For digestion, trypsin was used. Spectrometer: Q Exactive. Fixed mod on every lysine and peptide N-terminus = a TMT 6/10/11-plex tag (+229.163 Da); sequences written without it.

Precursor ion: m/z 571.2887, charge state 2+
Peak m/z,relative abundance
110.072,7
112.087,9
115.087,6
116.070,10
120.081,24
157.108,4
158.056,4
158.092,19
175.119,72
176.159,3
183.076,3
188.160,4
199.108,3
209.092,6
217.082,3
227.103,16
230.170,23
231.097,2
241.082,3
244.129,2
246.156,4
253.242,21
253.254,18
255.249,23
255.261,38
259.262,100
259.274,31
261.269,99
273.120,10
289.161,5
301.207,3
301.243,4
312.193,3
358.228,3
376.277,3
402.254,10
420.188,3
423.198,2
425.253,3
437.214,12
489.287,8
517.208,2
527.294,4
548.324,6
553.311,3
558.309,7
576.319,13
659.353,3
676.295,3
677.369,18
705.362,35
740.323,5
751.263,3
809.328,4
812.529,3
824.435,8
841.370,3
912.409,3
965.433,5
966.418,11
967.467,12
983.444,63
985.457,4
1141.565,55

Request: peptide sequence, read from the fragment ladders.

Precursor neutral mass is 1140.563 Da (m/z 571.2887, charge state 2+).

Beginning at water plus a proton (19.018), read the y ions from the C-terminus:
y1 175.119: +156.101 = R
y3 437.214: +262.095 = possibly D + F, or M + M (order not shown)
y? 740.323: +303.109 = an open gap
y? 841.370: +101.047 = T
MH+ - last y ion: 300.20 = A with the terminal +229.16

b ions: N-terminus first, starting mass one proton (1.007):
b1 301.207: +300.200 = A with the terminal +229.16
b2 402.254: +101.047 = T
b3 489.287: +87.033 = S
b4 576.319: +87.032 = S
b5 705.362: +129.043 = E
Beyond the last b ion, up to the whole peptide (MH+, less water): 418.20 = an open gap

The steps fix ATSSE[262.095]R, where a mass stands for residues that they leave open.

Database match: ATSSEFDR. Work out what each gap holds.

Gap 262.095 -> FD (262.095)
The whole peptide comes to 1140.561 Da, against 1140.563 measured.

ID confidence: 99%
Fragment annotation: 175.119 is y(1), 437.214 is y(3), 740.323 is y(6), 841.370 is y(7), 301.207 is b(1), 402.254 is b(2), 489.287 is b(3), 576.319 is b(4), 705.362 is b(5), 157.108 is y(1)-H2O, 158.092 is y(1)-NH3, 273.120 is y(2)-NH3, 420.188 is y(3)-NH3, 558.309 is b(4)-H2O, 548.324 is a(4), 677.369 is a(5), 1141.565 is prec, 112.087 is imm R-NH3, 120.081 is imm F, 230.170 is whole tag